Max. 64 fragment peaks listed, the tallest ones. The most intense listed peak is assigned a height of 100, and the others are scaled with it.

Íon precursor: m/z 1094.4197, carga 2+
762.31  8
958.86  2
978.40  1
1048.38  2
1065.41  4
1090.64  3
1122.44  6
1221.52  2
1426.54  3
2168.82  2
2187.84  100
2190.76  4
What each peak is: 762.31 y6; 978.40 y8 +ES; 1065.41 y9 +S; 1122.44 y10 +G; 1221.52 y11 +V; 1426.54 b13; 1048.38 b9-H2O; 2187.84 precursor
Potential peptides:
  C[Carbamidomethyl]LAC[Carbamidomethyl]SC[Carbamidomethyl]NTVGSESPQC[Carbamidomethyl]DSR, probability 90%
Chemical formula: C81H134N28O35S4; Monoisotopic mass: 2186.8449 Da; Backbone bonds with an ion: 5 of 18; Measured neutral mass: 2186.825 Da; Order not fixed by the main ion series: C1-T8, E12-S13, P14-R19

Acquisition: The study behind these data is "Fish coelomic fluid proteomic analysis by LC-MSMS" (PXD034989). Protease: trypsin. The spectra were recorded on timsTOF Pro.